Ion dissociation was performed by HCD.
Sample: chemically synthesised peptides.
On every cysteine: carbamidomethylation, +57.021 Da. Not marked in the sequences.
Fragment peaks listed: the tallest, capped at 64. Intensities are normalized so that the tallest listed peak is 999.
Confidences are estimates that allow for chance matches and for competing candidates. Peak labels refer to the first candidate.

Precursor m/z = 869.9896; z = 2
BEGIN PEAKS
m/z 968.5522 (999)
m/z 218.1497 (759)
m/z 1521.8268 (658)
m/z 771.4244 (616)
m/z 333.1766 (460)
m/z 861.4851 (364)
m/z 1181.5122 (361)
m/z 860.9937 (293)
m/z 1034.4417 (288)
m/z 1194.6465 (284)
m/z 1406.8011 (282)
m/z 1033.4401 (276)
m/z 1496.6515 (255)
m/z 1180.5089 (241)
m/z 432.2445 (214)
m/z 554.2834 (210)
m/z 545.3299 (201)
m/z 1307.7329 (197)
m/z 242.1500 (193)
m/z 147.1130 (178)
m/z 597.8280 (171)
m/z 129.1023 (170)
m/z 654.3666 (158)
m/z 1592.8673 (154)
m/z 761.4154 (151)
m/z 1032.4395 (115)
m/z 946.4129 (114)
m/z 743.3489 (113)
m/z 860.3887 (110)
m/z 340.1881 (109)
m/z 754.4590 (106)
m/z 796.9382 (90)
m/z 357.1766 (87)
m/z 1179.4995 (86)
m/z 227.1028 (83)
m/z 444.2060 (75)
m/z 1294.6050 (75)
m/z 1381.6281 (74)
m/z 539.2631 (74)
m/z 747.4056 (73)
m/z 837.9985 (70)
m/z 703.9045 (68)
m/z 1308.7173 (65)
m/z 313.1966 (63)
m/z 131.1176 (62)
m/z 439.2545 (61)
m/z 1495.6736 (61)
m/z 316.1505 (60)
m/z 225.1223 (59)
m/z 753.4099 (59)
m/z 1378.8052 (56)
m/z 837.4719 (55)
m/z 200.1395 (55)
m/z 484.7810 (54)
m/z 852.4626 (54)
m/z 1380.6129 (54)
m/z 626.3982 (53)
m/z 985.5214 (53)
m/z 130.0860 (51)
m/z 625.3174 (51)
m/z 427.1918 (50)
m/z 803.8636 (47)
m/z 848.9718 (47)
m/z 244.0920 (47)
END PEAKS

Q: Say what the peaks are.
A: 129.1023 = a(2), 130.0860 = y(1)-NH3, 147.1130 = y(1), 200.1395 = y(2)-H2O, 218.1497 = y(2), 227.1028 = int PE, 242.1500 = int LQ, 244.0920 = int QD, 313.1966 = b(3), 316.1505 = y(3)-NH3, 333.1766 = y(3), 340.1881 = int PEL, 357.1766 = int LQD, 432.2445 = y(4), 439.2545 = int VPEL, 444.2060 = int SLQD, 484.7810 = b(9)^2+, 545.3299 = y(5), 554.2834 = int PELVD, 597.8280 = b(11)^2+, 625.3174 = int PELVDA, 626.3982 = b(6), 654.3666 = b(12)^2+, 703.9045 = b(13)^2+, 753.4099 = y(7)-H2O, 754.4590 = b(7), 761.4154 = b(14)^2+, 771.4244 = y(7), 796.9382 = b(15)^2+, 852.4626 = b(8)-NH3, 968.5522 = b(9), 985.5214 = y(9), 1194.6465 = b(11), 1307.7329 = b(12), 1378.8052 = a(13), 1406.8011 = b(13), 1521.8268 = b(14), 1592.8673 = b(15)

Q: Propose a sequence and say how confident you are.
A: VGRLSLQDVPELVDAK, probability 99%

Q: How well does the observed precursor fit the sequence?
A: Theoretical m/z = 869.9885, thus error = +1.2 ppm.